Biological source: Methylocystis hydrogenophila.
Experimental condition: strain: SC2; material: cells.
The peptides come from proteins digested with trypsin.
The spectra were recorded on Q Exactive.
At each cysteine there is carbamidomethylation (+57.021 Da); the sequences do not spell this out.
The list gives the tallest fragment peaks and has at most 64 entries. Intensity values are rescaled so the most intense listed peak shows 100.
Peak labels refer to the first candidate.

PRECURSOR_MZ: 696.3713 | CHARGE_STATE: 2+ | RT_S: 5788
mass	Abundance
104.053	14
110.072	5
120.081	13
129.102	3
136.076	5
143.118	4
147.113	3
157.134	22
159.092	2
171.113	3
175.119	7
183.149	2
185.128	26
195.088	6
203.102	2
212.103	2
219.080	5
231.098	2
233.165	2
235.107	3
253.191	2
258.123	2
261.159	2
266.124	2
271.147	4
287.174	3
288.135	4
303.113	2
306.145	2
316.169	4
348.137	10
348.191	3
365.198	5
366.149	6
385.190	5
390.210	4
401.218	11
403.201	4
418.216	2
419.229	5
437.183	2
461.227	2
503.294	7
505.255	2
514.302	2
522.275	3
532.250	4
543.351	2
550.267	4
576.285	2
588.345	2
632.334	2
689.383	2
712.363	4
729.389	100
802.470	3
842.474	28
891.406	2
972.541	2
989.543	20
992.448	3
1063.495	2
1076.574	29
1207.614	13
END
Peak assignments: 104.053 imm(M), 120.081 imm(F), 157.134 a2, 175.119 y1, 185.128 b2, 219.080 int(MS), 233.165 int(FL-CO), 235.107 int(SF), 261.159 int(FL), 316.169 b3, 348.137 int(MSF-H2O), 348.191 int(SFL), 365.198 y6^2, 366.149 int(MSF), 385.190 b4-H2O, 390.210 y3, 403.201 b4, 503.294 y4, 522.275 a5, 550.267 b5, 632.334 y5, 712.363 y6-NH3, 729.389 y6, 842.474 y7, 989.543 y8, 1076.574 y9, 1207.614 y10
Ranked matches:
1. ALMSFLPELSQR: 99%
PTMs: none | Molecular formula: C62H102N16O18S | Precursor mass error: +0.1 ppm | Share of listed intensity explained: 76% | Cleavages seen: 9 of 11 | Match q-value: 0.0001 | Measured neutral mass: 1390.728 Da | Residues the ladder does not order: A1-L2, S10-Q11